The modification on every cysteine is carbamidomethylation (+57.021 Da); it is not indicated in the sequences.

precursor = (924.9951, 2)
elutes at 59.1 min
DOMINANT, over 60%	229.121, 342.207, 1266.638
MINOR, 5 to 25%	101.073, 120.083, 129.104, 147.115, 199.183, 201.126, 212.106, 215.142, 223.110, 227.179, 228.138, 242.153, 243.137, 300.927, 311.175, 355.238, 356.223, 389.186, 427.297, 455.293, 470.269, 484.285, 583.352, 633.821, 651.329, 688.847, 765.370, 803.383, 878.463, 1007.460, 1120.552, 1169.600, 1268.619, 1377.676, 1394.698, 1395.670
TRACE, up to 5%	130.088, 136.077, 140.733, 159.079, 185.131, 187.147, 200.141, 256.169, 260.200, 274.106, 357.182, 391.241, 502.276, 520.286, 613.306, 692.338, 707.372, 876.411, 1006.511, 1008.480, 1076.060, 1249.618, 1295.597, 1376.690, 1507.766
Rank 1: VELLQPYQINMEMIK, very high, 99%
Modifications: none
Elemental formula: C83H137N19O24S2
Precursor error: +12.5 ppm
Bonds covered: 12 of 14
Taxon: Carnobacterium maltaromaticum
What each peak is:
147.115,y1
260.200,y2
391.241,y3
520.286,y4
651.329,y5
765.370,y6
878.463,y7
1006.511,y8
1266.638,y10
633.821,y10^2
1394.698,y11
229.121,b2
342.207,b3
455.293,b4
583.352,b5
129.104,y1-H2O
130.088,y1-NH3
502.276,y4-H2O
1249.618,y10-NH3
1376.690,y11-H2O
1377.676,y11-NH3
688.847,y11-H2O^2
201.126,a2
427.297,a4
199.183,int LL-CO
200.141,int IN-CO
215.142,int EL-CO
227.179,int LL
228.138,int IN
242.153,int LQ
243.137,int EL
355.238,int LLQ
356.223,int ELL
389.186,int QPY
484.285,int ELLQ
101.073,Q immonium
136.077,Y immonium

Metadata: Sample details: material: bacterial cells; medium: meat simulation medium; time: exponential growth phase. Cleavage enzyme: trypsin. How were the spectra acquired? On Q Exactive HF-X, using HCD.